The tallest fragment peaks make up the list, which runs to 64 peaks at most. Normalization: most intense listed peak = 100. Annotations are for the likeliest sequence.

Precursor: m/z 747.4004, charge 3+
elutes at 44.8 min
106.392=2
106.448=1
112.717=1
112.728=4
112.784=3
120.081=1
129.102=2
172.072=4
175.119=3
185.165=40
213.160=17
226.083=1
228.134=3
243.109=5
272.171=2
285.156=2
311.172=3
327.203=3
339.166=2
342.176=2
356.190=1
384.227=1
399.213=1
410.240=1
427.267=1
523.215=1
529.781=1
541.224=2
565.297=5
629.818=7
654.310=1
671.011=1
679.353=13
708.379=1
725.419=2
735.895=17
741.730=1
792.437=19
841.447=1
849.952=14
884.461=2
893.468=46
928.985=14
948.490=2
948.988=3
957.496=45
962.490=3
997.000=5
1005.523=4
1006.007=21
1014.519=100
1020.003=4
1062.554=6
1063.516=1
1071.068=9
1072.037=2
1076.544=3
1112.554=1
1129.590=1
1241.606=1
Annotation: 175.119 [y1] | 399.213 [y3] | 725.419 [y6] | 529.781 [y9²⁺] | 1129.590 [y10] | 565.297 [y10²⁺] | 629.818 [y11²⁺] | 679.353 [y12²⁺] | 735.895 [y13²⁺] | 792.437 [y14²⁺] | 849.952 [y15²⁺] | 893.468 [y16²⁺] | 928.985 [y17²⁺] | 957.496 [y18²⁺] | 1014.519 [y19²⁺] | 1071.068 [y20²⁺] | 213.160 [b2] | 327.203 [b3] | 384.227 [b4] | 1112.554 [y10-NH3] | 1241.606 [y11-NH3] | 884.461 [y16-H2O²⁺] | 948.490 [y18-H2O²⁺] | 948.988 [y18-NH3²⁺] | 1006.007 [y19-NH3²⁺] | 1062.554 [y20-NH3²⁺] | 185.165 [a2] | 741.730 [prec-NH3³⁺] | 172.072 [NG internal] | 228.134 [LN internal] | 243.109 [NGA internal] | 285.156 [LNG internal] | 356.190 [LNGA internal] | 120.081 [imm. F]
Top hit: VLNGASDLLVEAFGEIGRHSR
Match probability: 99%
Alternative assignments: -
Modified residues: none; Chemical formula: C97H158N30O31; Theoretical neutral mass: 2239.1709 Da; Matched intensity: 88%; Bond coverage: 15 of 20; From protein: Endoribonuclease L-PSP (Amuc_1705, B2UMG7); Position in protein: 112-132; Taxon: Akkermansia muciniphila; Order not fixed by the main ion series: F13-E15, I16-R18, H19-S20

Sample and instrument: Taxon: Akkermansia muciniphila ATCC BAA-835. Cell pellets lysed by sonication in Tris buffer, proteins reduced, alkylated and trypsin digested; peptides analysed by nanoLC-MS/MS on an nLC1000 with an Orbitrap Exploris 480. The peptides result from digestion with trypsin. MS instrument: Orbitrap Exploris 480 | fragmentation: HCD.